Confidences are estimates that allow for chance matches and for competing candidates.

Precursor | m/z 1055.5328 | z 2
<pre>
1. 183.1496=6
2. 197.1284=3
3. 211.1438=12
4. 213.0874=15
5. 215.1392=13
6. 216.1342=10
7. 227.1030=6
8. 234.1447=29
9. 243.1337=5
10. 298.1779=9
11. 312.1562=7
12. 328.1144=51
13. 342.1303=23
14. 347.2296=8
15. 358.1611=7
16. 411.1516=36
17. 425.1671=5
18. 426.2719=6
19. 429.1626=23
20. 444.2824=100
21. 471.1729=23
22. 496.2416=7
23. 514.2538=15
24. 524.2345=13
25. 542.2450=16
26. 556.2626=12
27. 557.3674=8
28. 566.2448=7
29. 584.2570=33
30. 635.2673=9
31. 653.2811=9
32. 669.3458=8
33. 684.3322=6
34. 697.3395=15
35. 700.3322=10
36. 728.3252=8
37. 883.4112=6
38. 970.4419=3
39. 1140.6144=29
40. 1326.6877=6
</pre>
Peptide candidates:
1. ELPDDTLWPEDELIPLSK | fairly high
Chemical formula: C96H148N20O33
Calculated monoisotopic mass: 2109.0518 Da
Error: -0.3 ppm
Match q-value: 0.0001
Precursor neutral mass: 2109.051 Da
Order taken from the database: E1-L2, P3-L7, P9-L13, S17-K18
Interpreted peaks: 215.1392 -> a2 | 216.1342 -> y2-H2O | 234.1447 -> y2 | 243.1337 -> b2 | 298.1779 -> internal-PLS | 328.1144 -> internal-PDD | 342.1303 -> internal-PED | 347.2296 -> y3 | 358.1611 -> internal-DEL | 426.2719 -> y4-H2O | 429.1626 -> internal-PDDT | 444.2824 -> y4 | 471.1729 -> internal-PEDE | 542.2450 -> internal-PDDTL | 557.3674 -> y5 | 584.2570 -> internal-PEDEL | 653.2811 -> b6-H2O | 697.3395 -> internal-PEDELI | 728.3252 -> internal-PDDTLW | 970.4419 -> b8 | 1140.6144 -> y10 | 1326.6877 -> y11

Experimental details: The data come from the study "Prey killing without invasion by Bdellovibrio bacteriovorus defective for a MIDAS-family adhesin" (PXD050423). Sample conditions: organism: Escherichia coli prey with Bdellovibrio bacteriovorus predator; strain: B. bacteriovorus HD100 Δbd0875 on E. coli S17-1; material: empty bdelloplasts enriched by Percoll gradient; genotype: predator deletion of bd0875 (MIDAS adhesin). Protease for the digest: trypsin. Mass spectrometer: Q Exactive. Fragmentation method: HCD.